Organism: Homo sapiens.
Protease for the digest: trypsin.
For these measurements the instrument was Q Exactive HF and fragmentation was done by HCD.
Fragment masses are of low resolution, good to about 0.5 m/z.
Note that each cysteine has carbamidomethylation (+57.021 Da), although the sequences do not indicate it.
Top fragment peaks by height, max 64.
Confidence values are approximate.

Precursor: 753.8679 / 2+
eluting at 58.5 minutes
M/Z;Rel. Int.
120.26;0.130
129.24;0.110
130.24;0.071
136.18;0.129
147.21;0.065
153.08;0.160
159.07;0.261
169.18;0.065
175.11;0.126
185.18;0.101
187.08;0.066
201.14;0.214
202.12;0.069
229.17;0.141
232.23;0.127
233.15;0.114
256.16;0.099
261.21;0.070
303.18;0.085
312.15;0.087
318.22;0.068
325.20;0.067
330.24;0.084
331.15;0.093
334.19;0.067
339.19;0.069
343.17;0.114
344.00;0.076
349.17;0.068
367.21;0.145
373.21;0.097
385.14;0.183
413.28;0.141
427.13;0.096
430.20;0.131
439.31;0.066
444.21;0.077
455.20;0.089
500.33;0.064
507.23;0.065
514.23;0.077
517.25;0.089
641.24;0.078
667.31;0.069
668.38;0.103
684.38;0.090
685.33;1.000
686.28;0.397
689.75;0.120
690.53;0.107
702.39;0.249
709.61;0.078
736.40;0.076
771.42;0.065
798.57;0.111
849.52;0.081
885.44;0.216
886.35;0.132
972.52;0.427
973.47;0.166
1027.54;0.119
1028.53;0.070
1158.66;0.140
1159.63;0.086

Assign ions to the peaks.
y1	175.11
y4	430.20
y7	685.33
y7²⁺	343.17
y8	798.57
y9	885.44
y10	972.52
y11	1158.66
b4	349.17
y4-NH3	413.28
y5-NH3	500.33
y7-H2O	667.31
y7-H2O²⁺	334.19
b4-H2O	331.15
a5	507.23
y5 or b5-H2O	517.25
immonium W	159.07
y7 13C	686.28
y9 13C	886.35
y10 13C	973.47
y11 13C	1159.63

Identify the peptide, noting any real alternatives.
GGSFWSSIPASPASR
Probability correct: 0.99

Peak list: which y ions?
y1, y4, y7, y8, y9, y10 and y11.

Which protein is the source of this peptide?
Triple functional domain protein (TRIO, O75962), residues 2482 to 2496.

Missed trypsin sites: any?
None.

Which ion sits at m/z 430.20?
m/z 430.20: y4, the last 4 residues (PASR), charge 1+.